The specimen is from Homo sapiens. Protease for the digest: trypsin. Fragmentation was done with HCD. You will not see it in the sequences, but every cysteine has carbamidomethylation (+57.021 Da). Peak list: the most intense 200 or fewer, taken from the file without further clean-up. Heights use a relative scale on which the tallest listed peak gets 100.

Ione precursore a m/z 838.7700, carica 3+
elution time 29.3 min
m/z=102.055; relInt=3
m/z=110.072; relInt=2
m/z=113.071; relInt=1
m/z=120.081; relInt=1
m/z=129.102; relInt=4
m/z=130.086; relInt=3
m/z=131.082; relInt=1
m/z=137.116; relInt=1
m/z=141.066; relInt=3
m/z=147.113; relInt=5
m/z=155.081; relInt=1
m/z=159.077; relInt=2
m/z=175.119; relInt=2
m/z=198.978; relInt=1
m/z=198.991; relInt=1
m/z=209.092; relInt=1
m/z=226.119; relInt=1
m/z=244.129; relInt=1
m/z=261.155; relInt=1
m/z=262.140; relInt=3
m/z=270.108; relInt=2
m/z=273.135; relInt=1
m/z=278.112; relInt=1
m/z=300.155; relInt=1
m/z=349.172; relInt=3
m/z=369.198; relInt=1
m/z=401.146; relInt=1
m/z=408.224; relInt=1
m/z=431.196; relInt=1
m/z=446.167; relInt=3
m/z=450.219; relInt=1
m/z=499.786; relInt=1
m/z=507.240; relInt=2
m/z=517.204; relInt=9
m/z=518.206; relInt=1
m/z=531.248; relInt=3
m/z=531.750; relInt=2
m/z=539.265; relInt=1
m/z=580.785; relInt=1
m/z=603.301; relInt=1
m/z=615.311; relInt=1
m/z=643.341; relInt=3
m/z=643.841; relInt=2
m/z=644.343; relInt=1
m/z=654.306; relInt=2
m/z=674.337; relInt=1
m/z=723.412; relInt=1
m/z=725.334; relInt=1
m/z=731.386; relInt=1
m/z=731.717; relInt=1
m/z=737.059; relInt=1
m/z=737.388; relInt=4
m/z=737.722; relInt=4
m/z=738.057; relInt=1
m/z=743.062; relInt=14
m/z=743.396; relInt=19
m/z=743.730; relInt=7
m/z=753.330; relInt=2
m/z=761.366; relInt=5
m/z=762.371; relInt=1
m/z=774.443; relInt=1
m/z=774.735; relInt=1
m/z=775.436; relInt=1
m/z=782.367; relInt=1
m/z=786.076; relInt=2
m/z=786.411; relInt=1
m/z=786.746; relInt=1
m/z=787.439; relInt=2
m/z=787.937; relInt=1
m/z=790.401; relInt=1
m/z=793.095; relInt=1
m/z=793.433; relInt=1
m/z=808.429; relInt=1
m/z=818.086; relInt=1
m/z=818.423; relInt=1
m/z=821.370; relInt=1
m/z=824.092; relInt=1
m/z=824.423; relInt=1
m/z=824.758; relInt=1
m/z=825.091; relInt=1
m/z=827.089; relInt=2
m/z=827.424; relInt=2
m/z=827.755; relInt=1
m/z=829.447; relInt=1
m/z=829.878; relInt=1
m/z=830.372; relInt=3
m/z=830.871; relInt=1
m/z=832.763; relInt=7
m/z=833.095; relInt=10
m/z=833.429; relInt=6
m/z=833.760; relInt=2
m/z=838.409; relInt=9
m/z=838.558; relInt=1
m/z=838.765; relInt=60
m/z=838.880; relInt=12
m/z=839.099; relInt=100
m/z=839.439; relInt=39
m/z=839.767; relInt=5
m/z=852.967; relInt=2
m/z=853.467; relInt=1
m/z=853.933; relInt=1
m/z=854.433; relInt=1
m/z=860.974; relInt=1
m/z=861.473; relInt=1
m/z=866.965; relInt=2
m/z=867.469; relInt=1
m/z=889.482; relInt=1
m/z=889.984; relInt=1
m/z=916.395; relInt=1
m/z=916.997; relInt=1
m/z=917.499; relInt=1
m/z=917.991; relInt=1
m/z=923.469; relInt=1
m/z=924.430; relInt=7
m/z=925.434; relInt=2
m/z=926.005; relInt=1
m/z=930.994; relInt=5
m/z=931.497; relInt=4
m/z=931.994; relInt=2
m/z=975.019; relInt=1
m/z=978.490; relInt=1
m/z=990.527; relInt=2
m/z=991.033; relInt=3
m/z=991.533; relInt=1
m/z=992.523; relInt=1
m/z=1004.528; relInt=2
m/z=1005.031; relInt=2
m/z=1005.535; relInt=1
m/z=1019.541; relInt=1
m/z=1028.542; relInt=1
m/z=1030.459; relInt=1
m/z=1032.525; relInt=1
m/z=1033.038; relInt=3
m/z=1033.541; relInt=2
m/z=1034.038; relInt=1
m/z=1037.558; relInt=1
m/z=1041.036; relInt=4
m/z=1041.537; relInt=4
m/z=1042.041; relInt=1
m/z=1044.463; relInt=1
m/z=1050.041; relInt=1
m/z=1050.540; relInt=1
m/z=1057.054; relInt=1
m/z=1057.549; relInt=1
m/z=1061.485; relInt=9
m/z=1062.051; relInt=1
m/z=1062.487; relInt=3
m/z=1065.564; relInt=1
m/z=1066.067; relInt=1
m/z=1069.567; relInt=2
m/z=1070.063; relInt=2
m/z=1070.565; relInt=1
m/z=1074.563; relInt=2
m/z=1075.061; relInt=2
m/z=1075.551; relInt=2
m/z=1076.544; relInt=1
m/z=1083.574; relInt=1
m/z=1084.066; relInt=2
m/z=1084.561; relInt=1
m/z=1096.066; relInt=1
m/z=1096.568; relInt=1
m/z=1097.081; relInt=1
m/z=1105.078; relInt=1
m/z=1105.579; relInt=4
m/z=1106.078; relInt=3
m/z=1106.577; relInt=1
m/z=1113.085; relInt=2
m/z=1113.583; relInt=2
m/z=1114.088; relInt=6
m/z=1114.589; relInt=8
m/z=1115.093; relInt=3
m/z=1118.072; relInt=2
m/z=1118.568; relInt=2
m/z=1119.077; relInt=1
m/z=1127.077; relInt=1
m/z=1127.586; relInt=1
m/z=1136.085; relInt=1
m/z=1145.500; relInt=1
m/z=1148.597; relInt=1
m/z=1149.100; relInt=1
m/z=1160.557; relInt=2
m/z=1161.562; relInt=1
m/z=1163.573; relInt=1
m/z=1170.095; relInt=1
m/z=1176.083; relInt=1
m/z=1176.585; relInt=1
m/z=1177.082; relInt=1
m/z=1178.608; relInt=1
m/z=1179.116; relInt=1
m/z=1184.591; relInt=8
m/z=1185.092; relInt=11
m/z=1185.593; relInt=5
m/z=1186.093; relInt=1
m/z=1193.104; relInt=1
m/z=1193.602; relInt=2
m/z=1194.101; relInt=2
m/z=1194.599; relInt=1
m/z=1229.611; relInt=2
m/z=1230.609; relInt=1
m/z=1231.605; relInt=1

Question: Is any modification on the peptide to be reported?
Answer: The answer is no.

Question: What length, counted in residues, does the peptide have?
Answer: 24 residues.

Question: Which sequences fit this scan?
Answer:
1. GTEPGPIRPSHRPGPPVQFGTSDK (firm)

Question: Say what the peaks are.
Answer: 839.099 precursor 3+ iso1, 838.765 precursor 3+, 839.439 precursor 3+ iso2, 743.396 y21 3+ iso1, 743.062 y21 3+, 1185.092 b23 2+ iso1, 833.095 precursor-H2O 3+ iso1, 1184.591 b23 2+, 1114.589 y21 2+ iso1, 743.730 y21 3+ iso2, 832.763 precursor-H2O 3+, 1114.088 y21 2+, 833.429 precursor-H2O 3+ iso2, 147.113 y1, 839.767 precursor 3+ iso3, 1185.593 b23 2+ iso2, 930.994 b18 2+, 129.102 y1-H2O, 931.497 b18 2+ iso1, 1105.579 y21-NH3 2+, 262.140 y2, 130.086 y1-NH3, 349.172 y3, 1033.038 b20 2+, 1106.078 y21-NH3 2+ iso1, 643.341 b12 2+, 1115.093 y21 2+ iso2, 102.055 immonium E, 141.066 b2-H2O, 1075.061 b21-H2O 2+ iso1, 1229.611 y12, 270.108 b3-H2O, 110.072 immonium H, 1033.541 b20 2+ iso1, 1118.568 b22-H2O 2+ iso1, 643.841 b12 2+ iso1, 833.760 precursor-H2O 3+ iso3, 1118.072 b22-H2O 2+, 1005.031 b19 2+ iso1, 1074.563 b21-H2O 2+, 1004.528 b19 2+, 507.240 y5, 159.077 b2, 654.306 y6, 866.965 b17 2+, 786.076 y22 3+, 931.994 b18 2+ iso2, 1127.586 b22 2+ iso1, 1230.609 y12 iso1, 1176.083 b23-NH3 2+, 867.469 b17 2+ iso1, 1176.585 b23-NH3 2+ iso1, 786.411 y22 3+ iso1, 120.081 immonium F, 853.933 y16 2+, 1065.564 y20 2+, 1034.038 b20 2+ iso2, 1127.077 b22 2+, 1005.535 b19 2+ iso2, 1106.577 y21-NH3 2+ iso2, 1057.054 y20-NH3 2+, 1066.067 y20 2+ iso1, 1119.077 b22-H2O 2+ iso2, 131.082 a2, 644.343 b12 2+ iso2, 244.129 y2-H2O, 808.429 b8, 450.219 y4, 1057.549 y20-NH3 2+ iso1, 1186.093 b23 2+ iso3, 1105.078 y21-H2O 2+, 992.523 b10, 854.433 y16 2+ iso1, 786.746 y22 3+ iso2, 1178.608 y22 2+, 615.311 y12 2+, 1231.605 y12 iso2, 1179.116 y22 2+ iso1, 1177.082 b23-NH3 2+ iso2, 1028.542 y19-NH3 2+, 1170.095 y22-NH3 2+, 923.469 y17-NH3 2+, 978.490 y9, 782.367 y7, 155.081 internal PG